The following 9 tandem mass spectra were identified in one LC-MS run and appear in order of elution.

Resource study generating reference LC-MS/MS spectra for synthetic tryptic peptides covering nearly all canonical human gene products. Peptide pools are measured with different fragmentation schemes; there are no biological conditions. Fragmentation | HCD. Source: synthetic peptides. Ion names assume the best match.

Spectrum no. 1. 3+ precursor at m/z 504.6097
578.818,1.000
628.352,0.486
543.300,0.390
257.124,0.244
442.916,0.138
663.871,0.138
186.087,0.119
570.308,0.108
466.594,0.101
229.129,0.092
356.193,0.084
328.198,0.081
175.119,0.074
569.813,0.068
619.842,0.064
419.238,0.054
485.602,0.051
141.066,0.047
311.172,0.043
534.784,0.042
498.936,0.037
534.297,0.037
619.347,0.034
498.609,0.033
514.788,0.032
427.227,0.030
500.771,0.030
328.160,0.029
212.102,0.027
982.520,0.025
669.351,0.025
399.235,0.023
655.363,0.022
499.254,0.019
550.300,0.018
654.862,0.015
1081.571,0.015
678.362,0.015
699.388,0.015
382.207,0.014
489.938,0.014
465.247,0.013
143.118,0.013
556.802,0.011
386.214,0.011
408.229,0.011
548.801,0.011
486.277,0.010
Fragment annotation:
- 175.12: y1
- 408.23: y8(2+)
- 486.28: y9(2+)
- 514.79: y10(2+)
- 543.30: y11(2+)
- 578.82: y12(2+)
- 628.35: y13(2+)
- 663.87: y14(2+)
- 442.92: y14(3+)
- 699.39: y15(2+)
- 466.59: y15(3+)
- 485.60: y16(3+)
- 186.09: b3
- 257.12: b4
- 356.19: b5
- 427.23: b6
- 669.35: b16(2+)
- 534.30: y11-H2O(2+)
- 534.78: y11-NH3(2+)
- 569.81: y12-H2O(2+)
- 570.31: y12-NH3(2+)
- 619.35: y13-H2O(2+)
- 619.84: y13-NH3(2+)
- 654.86: y14-H2O(2+)
- 655.36: y14-NH3(2+)
- 229.13: a4
- 328.20: a5
- 399.24: a6
- 498.61: precursor-H2O(3+)
- 498.94: precursor-NH3(3+)
- 386.21: internal ASAR
Possible identities:
- GGAAVAGGRPTGASARR: 99%
Formula: C60H106N26O20; Intensity explained: 90%

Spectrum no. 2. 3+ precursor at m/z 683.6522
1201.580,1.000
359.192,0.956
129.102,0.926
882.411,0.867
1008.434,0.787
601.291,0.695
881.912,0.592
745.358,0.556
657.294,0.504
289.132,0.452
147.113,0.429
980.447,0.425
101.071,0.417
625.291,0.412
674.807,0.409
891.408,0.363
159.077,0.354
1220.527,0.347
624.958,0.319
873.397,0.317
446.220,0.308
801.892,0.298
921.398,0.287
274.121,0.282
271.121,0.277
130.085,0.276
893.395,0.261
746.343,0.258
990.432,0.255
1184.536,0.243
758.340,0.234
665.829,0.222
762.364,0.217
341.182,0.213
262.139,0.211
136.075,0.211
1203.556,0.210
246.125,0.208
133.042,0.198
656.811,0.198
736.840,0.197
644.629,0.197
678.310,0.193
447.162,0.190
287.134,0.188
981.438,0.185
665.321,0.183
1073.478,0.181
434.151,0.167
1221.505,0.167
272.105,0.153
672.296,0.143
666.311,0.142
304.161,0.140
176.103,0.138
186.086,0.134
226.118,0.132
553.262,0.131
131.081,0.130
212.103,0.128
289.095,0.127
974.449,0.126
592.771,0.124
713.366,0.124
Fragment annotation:
- 147.11: y1
- 131.08: y2(2+)
- 762.36: y6
- 891.41: y7
- 1201.58: y10
- 601.29: y10(2+)
- 745.36: y12(2+)
- 801.89: y13(2+)
- 881.91: y14(2+)
- 974.45: y16(2+)
- 159.08: b2
- 287.13: b3
- 447.16: b4
- 129.10: y1-H2O
- 130.09: y1-NH3
- 873.40: y7-H2O
- 1184.54: y10-NH3
- 592.77: y10-NH3(2+)
- 736.84: y12-NH3(2+)
- 434.15: internal C(cam)IC(cam)
- 101.07: Q immonium
- 133.04: C(cam) immonium
- 882.41: y14(2+) 13C
Possible identities:
- TGQC(cam)IC(cam)KPNVEGRQC(cam)NK: 99%
Formula: C80H137N29O28S3; Intensity explained: 45%

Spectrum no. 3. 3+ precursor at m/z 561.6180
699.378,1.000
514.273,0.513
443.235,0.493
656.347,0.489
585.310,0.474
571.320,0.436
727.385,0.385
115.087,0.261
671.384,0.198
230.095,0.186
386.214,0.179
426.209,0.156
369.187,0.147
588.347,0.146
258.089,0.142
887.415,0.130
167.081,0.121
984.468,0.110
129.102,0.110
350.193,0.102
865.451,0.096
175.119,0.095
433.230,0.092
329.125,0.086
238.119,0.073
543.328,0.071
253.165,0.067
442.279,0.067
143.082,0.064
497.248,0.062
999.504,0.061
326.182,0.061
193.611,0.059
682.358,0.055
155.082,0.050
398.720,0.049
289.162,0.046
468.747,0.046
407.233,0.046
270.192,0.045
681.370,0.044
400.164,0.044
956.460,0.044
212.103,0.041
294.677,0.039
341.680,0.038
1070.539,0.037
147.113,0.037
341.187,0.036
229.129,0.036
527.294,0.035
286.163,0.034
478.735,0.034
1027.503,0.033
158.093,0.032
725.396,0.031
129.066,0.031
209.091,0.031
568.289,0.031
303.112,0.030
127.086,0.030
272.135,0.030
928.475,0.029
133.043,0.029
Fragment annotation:
- 175.12: y1
- 289.16: y3
- 386.21: y4
- 193.61: y4(2+)
- 443.24: y5
- 514.27: y6
- 585.31: y7
- 656.35: y8
- 727.39: y9
- 887.42: y10
- 984.47: y11
- 270.19: b2
- 442.28: b4
- 571.32: b5
- 286.16: b5(2+)
- 699.38: b6
- 350.19: b6(2+)
- 398.72: b7(2+)
- 956.46: b8
- 478.74: b8(2+)
- 1027.50: b9
- 158.09: y1-NH3
- 272.14: y3-NH3
- 369.19: y4-NH3
- 426.21: y5-NH3
- 497.25: y6-NH3
- 568.29: y7-NH3
- 253.17: b2-NH3
- 127.09: b2-NH3(2+)
- 681.37: b6-H2O
- 682.36: b6-NH3
- 341.19: b6-H2O(2+)
- 341.68: b6-NH3(2+)
- 543.33: a5
- 671.38: a6
- 999.50: a9
- 115.09: internal AA-CO
- 129.07: internal AG
- 143.08: internal AA
- 155.08: internal GP
- 212.10: internal GPG
- 230.10: internal PC(cam)-CO
- 258.09: internal PC(cam)
- 303.11: internal C(cam)AA
- 400.16: internal PC(cam)AA
- 133.04: C(cam) immonium
Possible identities:
- LRATEQPC(cam)AAAAGPGGR: 99%
Formula: C68H115N25O23S; Intensity explained: 85%

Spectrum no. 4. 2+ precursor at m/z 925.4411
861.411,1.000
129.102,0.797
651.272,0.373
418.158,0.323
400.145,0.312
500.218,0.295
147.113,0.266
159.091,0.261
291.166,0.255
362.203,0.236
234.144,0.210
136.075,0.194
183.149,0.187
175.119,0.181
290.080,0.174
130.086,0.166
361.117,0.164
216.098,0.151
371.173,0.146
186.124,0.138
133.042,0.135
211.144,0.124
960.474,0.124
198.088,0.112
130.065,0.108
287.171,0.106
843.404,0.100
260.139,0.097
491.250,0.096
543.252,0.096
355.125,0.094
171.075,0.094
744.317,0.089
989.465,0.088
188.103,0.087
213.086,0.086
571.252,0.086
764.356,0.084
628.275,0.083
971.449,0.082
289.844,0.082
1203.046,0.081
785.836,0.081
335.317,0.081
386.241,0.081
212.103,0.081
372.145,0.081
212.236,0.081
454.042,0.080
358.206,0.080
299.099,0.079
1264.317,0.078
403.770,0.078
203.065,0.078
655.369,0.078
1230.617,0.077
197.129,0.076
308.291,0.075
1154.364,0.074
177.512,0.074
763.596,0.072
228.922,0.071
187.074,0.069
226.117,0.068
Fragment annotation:
- 147.11: y1
- 234.14: y2
- 291.17: y3
- 362.20: y4
- 491.25: y5
- 651.27: y6
- 764.36: y7
- 861.41: y8
- 960.47: y9
- 203.07: b2
- 418.16: b4
- 989.47: b9
- 129.10: y1-H2O
- 130.09: y1-NH3
- 843.40: y8-H2O
- 299.10: b3-H2O
- 400.15: b4-H2O
- 971.45: b9-H2O
- 183.15: internal PI-CO
- 186.12: internal GK
- 188.10: internal NT-CO
- 197.13: internal VP
- 198.09: internal NT-H2O
- 211.14: internal PI
- 216.10: internal NT
- 287.17: internal TGK
- 290.08: internal C(cam)E
- 361.12: internal C(cam)EA
- 371.17: internal PIC(cam)
- 386.24: internal TGKV
- 500.22: internal PIC(cam)E
- 571.25: internal PIC(cam)EA
- 628.28: internal PIC(cam)EAG
- 133.04: C(cam) immonium
- 159.09: W immonium
Possible identities:
- SDNTWTGKVPIC(cam)EAGSK: 99%
Formula: C78H124N22O28S; Intensity explained: 73%

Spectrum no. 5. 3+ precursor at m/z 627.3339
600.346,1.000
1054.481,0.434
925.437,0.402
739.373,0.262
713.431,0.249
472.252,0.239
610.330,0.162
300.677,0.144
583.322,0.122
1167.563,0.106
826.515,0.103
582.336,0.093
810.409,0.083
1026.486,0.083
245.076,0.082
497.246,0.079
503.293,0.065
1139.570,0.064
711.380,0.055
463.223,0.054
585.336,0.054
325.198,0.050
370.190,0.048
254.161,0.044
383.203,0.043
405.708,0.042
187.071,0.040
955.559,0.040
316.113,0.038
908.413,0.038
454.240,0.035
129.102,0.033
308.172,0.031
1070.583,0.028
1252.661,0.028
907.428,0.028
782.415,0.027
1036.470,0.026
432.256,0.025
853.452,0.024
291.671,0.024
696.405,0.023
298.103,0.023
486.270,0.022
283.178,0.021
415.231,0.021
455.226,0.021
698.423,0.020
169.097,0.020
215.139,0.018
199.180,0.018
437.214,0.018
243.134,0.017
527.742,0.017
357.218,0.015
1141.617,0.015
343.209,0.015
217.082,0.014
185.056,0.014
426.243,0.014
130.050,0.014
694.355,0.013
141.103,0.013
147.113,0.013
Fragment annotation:
- 147.11: y1
- 432.26: y3
- 503.29: y4
- 600.35: y5
- 300.68: y5(2+)
- 713.43: y6
- 357.22: y6(2+)
- 826.52: y7
- 955.56: y8
- 1070.58: y9
- 1141.62: y10
- 254.16: b2
- 383.20: b3
- 497.25: b5
- 610.33: b6
- 739.37: b7
- 370.19: b7(2+)
- 810.41: b8
- 405.71: b8(2+)
- 925.44: b9
- 463.22: b9(2+)
- 1054.48: b10
- 527.74: b10(2+)
- 1167.56: b11
- 129.10: y1-H2O
- 415.23: y3-NH3
- 486.27: y4-NH3
- 582.34: y5-H2O
- 583.32: y5-NH3
- 291.67: y5-H2O(2+)
- 696.41: y6-NH3
- 1252.66: y11-H2O
- 907.43: b9-H2O
- 908.41: b9-NH3
- 1036.47: b10-H2O
- 711.38: a7
- 782.42: a8
- 1026.49: a10
- 1139.57: a11
- 141.10: internal PA-CO
- 169.10: internal PA
- 187.07: internal EG
- 215.14: internal LE-CO
- 217.08: internal DE-CO
- 243.13: internal LE
- 245.08: internal DE
- 298.10: internal EAD-H2O
- 316.11: internal EAD
- 325.20: internal PAR
- 454.24: internal PARE
Possible identities:
- RPEGGLEADELLPAREK: 99%
Formula: C80H134N24O28; Intensity explained: 90%

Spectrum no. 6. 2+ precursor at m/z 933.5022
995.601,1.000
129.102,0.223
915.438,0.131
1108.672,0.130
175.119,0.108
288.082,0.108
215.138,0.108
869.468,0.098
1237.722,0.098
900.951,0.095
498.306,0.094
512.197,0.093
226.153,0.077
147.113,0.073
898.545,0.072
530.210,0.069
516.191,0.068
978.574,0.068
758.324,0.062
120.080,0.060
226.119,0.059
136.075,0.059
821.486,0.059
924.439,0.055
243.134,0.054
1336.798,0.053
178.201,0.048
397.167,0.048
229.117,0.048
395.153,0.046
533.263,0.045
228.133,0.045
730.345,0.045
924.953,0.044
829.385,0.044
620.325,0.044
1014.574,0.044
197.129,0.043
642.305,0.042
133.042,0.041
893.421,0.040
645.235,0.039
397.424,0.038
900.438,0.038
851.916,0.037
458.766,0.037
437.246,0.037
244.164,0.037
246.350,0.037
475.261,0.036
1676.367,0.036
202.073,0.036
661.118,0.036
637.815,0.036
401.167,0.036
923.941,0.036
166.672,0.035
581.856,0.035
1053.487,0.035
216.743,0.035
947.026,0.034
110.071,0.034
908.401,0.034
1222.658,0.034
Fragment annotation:
- 175.12: y1
- 898.55: y8
- 995.60: y9
- 498.31: y9(2+)
- 1108.67: y10
- 1237.72: y11
- 1336.80: y12
- 243.13: b2
- 530.21: b5
- 758.32: b7
- 978.57: y9-NH3
- 397.17: b4-H2O
- 512.20: b5-H2O
- 215.14: a2
- 229.12: internal ID
- 288.08: internal DGD
- 401.17: internal IDGD
Possible identities:
- EIDGDVEIPPNKATVLR: 90%
Formula: C81H136N22O28; Intensity explained: 48%

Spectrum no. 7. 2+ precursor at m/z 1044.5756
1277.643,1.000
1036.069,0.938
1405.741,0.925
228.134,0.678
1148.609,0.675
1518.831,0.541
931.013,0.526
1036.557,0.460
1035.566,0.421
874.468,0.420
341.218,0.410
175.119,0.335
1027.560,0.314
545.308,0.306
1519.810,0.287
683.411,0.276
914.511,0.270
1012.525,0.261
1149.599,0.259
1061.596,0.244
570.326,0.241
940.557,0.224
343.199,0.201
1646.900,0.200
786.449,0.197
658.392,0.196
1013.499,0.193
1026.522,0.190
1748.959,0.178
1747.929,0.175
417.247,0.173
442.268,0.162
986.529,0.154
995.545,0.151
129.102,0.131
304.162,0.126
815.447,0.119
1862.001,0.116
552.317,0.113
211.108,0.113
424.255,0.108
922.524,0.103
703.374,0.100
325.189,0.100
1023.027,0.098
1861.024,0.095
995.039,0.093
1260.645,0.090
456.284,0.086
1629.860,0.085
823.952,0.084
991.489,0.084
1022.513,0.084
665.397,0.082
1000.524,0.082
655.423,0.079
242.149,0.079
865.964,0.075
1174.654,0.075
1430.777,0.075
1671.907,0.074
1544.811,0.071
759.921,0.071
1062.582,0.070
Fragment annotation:
- 175.12: y1
- 304.16: y2
- 417.25: y3
- 545.31: y4
- 658.39: y5
- 786.45: y6
- 914.51: y7
- 1148.61: y9
- 1277.64: y10
- 1405.74: y11
- 703.37: y11(2+)
- 1518.83: y12
- 759.92: y12(2+)
- 1646.90: y13
- 823.95: y13(2+)
- 1747.93: y14
- 874.47: y14(2+)
- 1861.02: y15
- 931.01: y15(2+)
- 995.04: y16(2+)
- 228.13: b2
- 341.22: b3
- 442.27: b4
- 570.33: b5
- 683.41: b6
- 940.56: b8
- 1027.56: b9
- 1174.65: b10
- 1430.78: b12
- 1671.91: b14
- 1260.65: y10-NH3
- 1629.86: y13-NH3
- 815.45: y13-NH3(2+)
- 865.96: y14-NH3(2+)
- 986.53: y16-NH3(2+)
- 211.11: b2-NH3
- 424.26: b4-H2O
- 552.32: b5-H2O
- 665.40: b6-H2O
- 922.52: b8-H2O
- 1035.57: precursor-H2O(2+)
- 1036.07: precursor-NH3(2+)
- 242.15: internal QL
- 325.19: internal QLT-H2O
- 343.20: internal QLT
- 456.28: internal LTQL
- 995.55: y16(2+) 13C
Possible identities:
- VQLTQLKESFQQLQLER: 99%
Formula: C92H154N26O29; Intensity explained: 81%

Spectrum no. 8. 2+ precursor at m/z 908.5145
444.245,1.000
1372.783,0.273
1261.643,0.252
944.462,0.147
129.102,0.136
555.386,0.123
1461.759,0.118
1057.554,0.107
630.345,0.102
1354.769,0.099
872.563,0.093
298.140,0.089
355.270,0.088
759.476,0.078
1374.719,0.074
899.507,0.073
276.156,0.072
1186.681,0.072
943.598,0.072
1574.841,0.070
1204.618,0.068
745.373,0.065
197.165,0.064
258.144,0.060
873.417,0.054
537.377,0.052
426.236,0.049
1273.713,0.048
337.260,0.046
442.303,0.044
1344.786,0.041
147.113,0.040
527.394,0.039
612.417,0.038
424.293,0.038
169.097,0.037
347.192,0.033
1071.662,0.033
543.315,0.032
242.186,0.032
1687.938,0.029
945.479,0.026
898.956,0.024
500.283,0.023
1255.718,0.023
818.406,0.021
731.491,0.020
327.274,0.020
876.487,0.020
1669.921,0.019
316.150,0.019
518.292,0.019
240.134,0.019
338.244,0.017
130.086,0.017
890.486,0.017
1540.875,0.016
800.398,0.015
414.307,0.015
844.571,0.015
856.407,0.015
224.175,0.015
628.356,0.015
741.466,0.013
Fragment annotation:
- 147.11: y1
- 276.16: y2
- 347.19: y3
- 444.25: y4
- 543.32: y5
- 630.35: y6
- 745.37: y7
- 944.46: y9
- 1057.55: y10
- 1204.62: y11
- 1261.64: y12
- 1374.72: y13
- 1461.76: y14
- 1574.84: y15
- 1687.94: y16
- 242.19: b2
- 355.27: b3
- 442.30: b4
- 555.39: b5
- 759.48: b7
- 872.56: b8
- 943.60: b9
- 1071.66: b10
- 1186.68: b11
- 1273.71: b12
- 1372.78: b13
- 1540.88: b15
- 1669.92: b16
- 129.10: y1-H2O
- 130.09: y1-NH3
- 258.14: y2-H2O
- 426.24: y4-H2O
- 856.41: y8-NH3
- 224.18: b2-H2O
- 337.26: b3-H2O
- 338.24: b3-NH3
- 424.29: b4-H2O
- 537.38: b5-H2O
- 741.47: b7-H2O
- 628.36: b12-H2O(2+)
- 1354.77: b13-H2O
- 327.27: a3
- 414.31: a4
- 527.39: a5
- 844.57: a8
- 1344.79: a13
- 899.51: precursor-H2O(2+)
- 169.10: internal PA
- 298.14: internal PAE
Possible identities:
- KLLSLGFLAQDSVPAEK: 99%
Formula: C83H138N20O25; Intensity explained: 91%

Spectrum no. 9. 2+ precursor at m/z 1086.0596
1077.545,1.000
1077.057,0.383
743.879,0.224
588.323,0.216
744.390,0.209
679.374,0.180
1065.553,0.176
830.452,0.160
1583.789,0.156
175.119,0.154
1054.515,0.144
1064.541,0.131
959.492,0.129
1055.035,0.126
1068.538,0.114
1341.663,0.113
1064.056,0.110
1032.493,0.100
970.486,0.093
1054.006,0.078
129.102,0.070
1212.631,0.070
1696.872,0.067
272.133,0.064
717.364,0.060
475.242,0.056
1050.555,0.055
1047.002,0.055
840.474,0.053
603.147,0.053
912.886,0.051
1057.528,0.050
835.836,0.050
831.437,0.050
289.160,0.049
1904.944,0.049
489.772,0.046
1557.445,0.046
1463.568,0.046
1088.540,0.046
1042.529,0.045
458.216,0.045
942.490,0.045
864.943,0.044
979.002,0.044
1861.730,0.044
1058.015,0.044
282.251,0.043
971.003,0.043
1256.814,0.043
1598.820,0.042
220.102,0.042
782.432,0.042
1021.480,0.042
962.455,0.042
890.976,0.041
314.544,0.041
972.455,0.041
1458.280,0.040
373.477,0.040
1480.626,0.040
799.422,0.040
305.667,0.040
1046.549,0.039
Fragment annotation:
- 175.12: y1
- 289.16: y2
- 475.24: y3
- 588.32: y4
- 717.36: y5
- 830.45: y6
- 959.49: y7
- 1088.54: y8
- 679.37: y10(2+)
- 743.88: y11(2+)
- 864.94: y13(2+)
- 979.00: y15(2+)
- 970.49: b8
- 1212.63: b10
- 1341.66: b11
- 1583.79: b13
- 1696.87: b14
- 272.13: y2-NH3
- 458.22: y3-NH3
- 1065.55: b9-H2O
- 1077.06: precursor-H2O(2+)
- 1077.55: precursor-NH3(2+)
Possible identities:
- LTNNLEERIEELEIWNR: 99%
Formula: C94H151N27O32; Intensity explained: 58%